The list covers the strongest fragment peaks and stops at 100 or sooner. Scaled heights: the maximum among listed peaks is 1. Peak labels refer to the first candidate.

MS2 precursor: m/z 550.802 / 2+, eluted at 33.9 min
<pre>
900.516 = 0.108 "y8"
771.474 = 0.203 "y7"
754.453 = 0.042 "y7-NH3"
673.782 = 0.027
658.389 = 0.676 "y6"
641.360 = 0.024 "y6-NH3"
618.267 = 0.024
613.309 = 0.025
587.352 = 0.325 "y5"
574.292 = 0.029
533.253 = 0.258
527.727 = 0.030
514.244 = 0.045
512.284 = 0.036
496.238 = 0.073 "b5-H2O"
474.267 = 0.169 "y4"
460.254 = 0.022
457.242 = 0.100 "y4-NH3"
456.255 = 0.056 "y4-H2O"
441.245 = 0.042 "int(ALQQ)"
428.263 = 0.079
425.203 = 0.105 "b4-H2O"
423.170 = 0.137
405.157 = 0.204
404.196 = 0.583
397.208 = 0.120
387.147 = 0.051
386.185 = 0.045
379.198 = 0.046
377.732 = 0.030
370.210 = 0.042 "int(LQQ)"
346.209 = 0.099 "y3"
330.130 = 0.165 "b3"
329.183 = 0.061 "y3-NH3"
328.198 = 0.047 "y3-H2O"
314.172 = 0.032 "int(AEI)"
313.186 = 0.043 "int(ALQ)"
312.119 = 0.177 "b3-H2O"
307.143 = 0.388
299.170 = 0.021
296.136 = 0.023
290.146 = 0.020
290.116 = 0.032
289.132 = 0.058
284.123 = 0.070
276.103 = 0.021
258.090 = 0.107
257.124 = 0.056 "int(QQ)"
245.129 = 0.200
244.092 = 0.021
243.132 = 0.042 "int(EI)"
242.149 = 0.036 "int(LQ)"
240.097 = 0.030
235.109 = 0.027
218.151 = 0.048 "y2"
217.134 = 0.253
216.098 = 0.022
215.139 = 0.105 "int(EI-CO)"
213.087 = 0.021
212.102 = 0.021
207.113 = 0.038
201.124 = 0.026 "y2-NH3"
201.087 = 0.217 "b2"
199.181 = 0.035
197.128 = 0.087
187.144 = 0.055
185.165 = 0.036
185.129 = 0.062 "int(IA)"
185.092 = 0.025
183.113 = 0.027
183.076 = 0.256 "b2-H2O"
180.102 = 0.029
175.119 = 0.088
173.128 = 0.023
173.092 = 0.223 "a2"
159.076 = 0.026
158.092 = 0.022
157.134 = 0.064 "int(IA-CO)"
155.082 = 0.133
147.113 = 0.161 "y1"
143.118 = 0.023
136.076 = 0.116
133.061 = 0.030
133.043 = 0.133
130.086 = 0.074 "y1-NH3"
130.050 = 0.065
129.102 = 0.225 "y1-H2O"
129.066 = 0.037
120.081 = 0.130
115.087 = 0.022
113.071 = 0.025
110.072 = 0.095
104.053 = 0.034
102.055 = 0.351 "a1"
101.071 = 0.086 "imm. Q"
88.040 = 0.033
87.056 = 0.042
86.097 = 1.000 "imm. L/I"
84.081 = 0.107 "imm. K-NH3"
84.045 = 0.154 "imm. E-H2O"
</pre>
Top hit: EAEIALQQAK
Reliability: confident
Next best: none
PTMs: none; Calculated mass: 1099.5873 Da; Matched intensity: 56%; From protein: Uncharacterized protein (GL50803_007843, A8B4V8); Position in protein: 37-46; Taxon: Giardia intestinalis; Measured neutral mass: 1099.589 Da; Order taken from the database: E1-A2

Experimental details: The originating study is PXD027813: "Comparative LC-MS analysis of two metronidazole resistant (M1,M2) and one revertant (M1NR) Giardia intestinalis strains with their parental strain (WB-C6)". Species sampled: Giardia lamblia ATCC 50803. Proteomic comparison of two UV-mutagenesis-derived, in vitro selected metronidazole-resistant Giardia intestinalis lines (M1, M2) and a spontaneous sensitive revertant (M1NR) with their parental line WB-C6, to find changes underlying metronidazole resistance. Four replicates per line were grown without metronidazole; M1 was also grown with 20 µM metronidazole. Sample details: material: trophozoite cells; medium: TYI-S-33; strain: WB-C6; genotype: parental, metronidazole sensitive. Enzymatic digestion was performed using trypsin. MS/MS on Q Exactive Plus, fragmentation by HCD.